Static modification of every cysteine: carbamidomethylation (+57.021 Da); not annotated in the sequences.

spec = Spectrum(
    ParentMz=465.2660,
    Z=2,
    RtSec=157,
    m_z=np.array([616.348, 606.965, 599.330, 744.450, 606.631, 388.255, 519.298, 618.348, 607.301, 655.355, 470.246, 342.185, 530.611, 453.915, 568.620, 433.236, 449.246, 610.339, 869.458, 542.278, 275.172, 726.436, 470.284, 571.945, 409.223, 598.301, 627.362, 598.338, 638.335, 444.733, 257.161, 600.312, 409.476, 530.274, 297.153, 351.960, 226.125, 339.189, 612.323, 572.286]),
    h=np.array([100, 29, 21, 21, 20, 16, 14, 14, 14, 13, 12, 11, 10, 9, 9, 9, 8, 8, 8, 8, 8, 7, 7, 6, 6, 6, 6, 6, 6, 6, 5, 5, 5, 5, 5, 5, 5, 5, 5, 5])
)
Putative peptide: ANKPMIKQ, 99%
Modified residues: none
Monoisotopic mass: 928.5164 Da
Precursor error: +1.1 ppm
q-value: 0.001
Neutral mass: 928.517 Da
Fragment assignments:
616.348,y5
599.330,y5-NH3
744.450,y6
388.255,y3
519.298,y4
655.355,b6
342.185,internal PMI
542.278,b5
275.172,y2
470.284,internal KPMI
627.362,a6
638.335,b6-NH3
257.161,y2-H2O
297.153,b3-NH3

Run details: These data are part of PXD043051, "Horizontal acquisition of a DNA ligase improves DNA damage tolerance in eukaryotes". Organism(s): Adineta vaga. Recorded for this sample: material: whole animal soluble protein extract. Digested with trypsin. Measurements were performed with timsTOF Pro as the instrument.